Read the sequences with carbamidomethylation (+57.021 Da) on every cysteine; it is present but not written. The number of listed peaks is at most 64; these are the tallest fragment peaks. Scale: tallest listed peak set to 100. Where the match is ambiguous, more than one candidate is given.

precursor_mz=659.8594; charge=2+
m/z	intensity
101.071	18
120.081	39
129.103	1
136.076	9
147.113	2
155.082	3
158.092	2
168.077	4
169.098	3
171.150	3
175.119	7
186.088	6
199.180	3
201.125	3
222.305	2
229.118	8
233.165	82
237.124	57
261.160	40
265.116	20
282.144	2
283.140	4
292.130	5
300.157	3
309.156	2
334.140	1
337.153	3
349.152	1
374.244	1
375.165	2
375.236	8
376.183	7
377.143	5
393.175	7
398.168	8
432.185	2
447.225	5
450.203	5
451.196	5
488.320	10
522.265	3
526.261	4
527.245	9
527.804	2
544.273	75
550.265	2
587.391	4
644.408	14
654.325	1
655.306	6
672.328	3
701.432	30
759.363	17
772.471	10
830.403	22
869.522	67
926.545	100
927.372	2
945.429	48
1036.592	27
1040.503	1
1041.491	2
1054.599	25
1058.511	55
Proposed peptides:
- TYQGPAGGVITVR, probability 0.99
Mods: none; Theoretical neutral mass: 1317.7041 Da; Precursor error: +0.1 ppm; Backbone bonds with an ion: 10 of 12; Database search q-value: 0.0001; Order taken from the database: T1-Y2, T11-V12
Labelled peaks:
mz,ion
926.55,y10
869.52,y9
237.12,a2
701.43,y7
1036.59,y11-H2O
1054.60,y11
265.12,b2
101.07,imm(Q)
644.41,y6
488.32,y4
772.47,y8
136.08,imm(Y)
375.24,y3
393.18,b3
175.12,y1
186.09,internal QG
450.20,b4
292.13,internal YQ
283.14,internal QGP
587.39,y5
201.13,internal TV
169.10,internal PA
155.08,internal GP
527.80,y11^2
375.17,b3-H2O
158.09,y1-NH3
432.19,b4-H2O
349.15,internal YQG

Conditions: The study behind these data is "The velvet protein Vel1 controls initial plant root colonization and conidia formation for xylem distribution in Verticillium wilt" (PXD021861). The sample under study is from Verticillium dahliae JR2. Sample details: strain: JR2; material: mycelium; medium: potato dextrose medium; time: 72 h growth; extract: GFP-Trap affinity pull-down. Peptides were generated by digestion with trypsin. Acquisition was done on Q Exactive HF. Note that fragments of known charge are reported as if singly charged.